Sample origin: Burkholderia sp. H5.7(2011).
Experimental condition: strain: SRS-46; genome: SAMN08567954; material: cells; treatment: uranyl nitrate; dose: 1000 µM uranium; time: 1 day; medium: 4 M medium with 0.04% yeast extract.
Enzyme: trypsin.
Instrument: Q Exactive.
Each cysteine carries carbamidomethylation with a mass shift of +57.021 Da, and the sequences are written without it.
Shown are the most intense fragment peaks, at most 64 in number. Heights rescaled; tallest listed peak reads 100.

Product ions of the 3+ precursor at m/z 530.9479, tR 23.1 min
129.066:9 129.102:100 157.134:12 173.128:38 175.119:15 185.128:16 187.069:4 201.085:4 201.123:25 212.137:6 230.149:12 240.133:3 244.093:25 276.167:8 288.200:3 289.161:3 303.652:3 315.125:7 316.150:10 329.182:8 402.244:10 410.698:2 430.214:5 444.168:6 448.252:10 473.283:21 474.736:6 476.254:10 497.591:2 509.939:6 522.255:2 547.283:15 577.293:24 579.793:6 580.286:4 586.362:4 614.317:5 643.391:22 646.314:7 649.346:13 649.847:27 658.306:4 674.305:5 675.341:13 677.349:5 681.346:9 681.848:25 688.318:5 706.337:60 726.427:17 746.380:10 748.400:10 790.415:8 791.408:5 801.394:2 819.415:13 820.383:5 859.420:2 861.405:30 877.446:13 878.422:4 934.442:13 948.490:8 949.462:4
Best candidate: TKADQEKM[+15.9949]GLALNR, 99%
PTMs: oxidation on M8
Formula: C65H115N21O23S
Precursor error: +1.5 ppm
Explained intensity: 19%
Observed mass: 1589.822 Da
Order not fixed by the main ion series: T1-K2, A3-K7
Peak labels: 175.119: y1, 212.137: b2-18, 230.149: b2, 289.161: y2, 402.244: y3, 473.283: y4, 579.793: y10-17(2+), 586.362: y5, 643.391: y6, 649.346: y12-64(2+), 681.346: y12(2+), 726.427: y7-64, 790.415: y7
Apparently also in the isolation window: GADIEETATR, charge 2, m/z 531.76; its peaks: 129.066: b2, 244.093: b3, 276.167: y2, 448.252: y4, 577.293: y5, 706.337: y6, 819.415: y7, 934.442: y8